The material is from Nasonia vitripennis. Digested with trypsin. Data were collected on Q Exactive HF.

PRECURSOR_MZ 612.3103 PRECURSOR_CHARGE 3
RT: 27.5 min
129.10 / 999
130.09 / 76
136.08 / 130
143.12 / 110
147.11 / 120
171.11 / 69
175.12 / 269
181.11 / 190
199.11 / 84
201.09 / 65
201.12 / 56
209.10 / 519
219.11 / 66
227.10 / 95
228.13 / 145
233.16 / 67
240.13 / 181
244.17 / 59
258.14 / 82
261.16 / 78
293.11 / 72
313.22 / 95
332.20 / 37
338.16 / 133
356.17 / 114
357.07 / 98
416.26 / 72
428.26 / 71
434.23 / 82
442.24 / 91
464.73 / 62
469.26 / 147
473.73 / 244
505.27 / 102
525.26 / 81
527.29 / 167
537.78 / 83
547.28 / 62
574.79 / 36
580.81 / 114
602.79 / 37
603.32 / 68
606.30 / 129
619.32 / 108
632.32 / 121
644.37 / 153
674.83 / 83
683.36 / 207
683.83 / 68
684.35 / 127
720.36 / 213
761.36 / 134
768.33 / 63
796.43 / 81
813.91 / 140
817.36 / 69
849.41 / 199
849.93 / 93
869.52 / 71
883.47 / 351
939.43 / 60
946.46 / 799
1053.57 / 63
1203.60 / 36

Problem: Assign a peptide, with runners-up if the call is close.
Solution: HAFLYEKPETNATTGR
Confidence in the match: 99%
Other candidates: none in contention

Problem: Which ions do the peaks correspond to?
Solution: 136.08 (Y immonium); 175.12 (y1); 181.11 (a2); 199.11 (PE-CO internal); 209.10 (b2); 219.11 (AF internal); 227.10 (PE internal); 233.16 (FL-CO internal); 240.13 (EK-H2O internal); 258.14 (EK internal); 261.16 (FL internal); 293.11 (YE internal); 332.20 (AFL internal); 338.16 (b3-H2O); 356.17 (b3); 434.23 (y4); 464.73 (y9-H2O++); 469.26 (b4); 473.73 (y9++); 505.27 (y5); 537.78 (y10++); 606.30 (p-H2O+++); 619.32 (y6); 632.32 (b5); 674.83 (y12-H2O++); 683.83 (y12++); 720.36 (y7); 761.36 (b6); 813.91 (y14++); 849.41 (y8); 946.46 (y9); 1203.60 (y11)

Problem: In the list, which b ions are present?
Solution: b2, b3, b4, b5 and b6.

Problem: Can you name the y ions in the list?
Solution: y1, y4, y5, y6, y7, y8, y9, y10, y11, y12 and y14.

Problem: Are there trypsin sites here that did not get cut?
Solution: No, none.